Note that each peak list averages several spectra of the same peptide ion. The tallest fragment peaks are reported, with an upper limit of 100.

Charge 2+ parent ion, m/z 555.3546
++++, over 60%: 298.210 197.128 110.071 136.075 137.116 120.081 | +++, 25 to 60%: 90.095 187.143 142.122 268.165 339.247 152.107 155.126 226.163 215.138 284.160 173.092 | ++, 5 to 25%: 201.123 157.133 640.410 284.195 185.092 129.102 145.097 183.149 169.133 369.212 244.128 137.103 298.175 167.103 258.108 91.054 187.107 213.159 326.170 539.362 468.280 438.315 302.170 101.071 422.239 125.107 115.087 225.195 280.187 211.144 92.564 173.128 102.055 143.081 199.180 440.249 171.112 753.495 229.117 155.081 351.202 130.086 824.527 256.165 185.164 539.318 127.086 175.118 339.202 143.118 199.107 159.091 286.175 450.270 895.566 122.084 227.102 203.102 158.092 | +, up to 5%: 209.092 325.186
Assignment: LTAAITTVLAK(+8) (prob. 0.99)
Matched intensity: 35%
Bond coverage: 9 of 10
Stretches of unproven order: L1-T2
Assigned peaks:
y1-H2O 137.116
y1 155.126
a2 187.143
b2-H2O 197.128
b2 215.138
y2 226.163
int TAA 244.128
int AAI 256.165
b3-H2O 268.165
int TTV-H2O 284.160
int VLA 284.195
b3 286.175
int TTV 302.170
b4-H2O 339.202
y3 339.247
y4 438.315
y5 539.362
y6 640.410
y7 753.495
y8 824.527
y9 895.566

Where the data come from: Species sampled: Escherichia coli. Ions fragmented via HCD.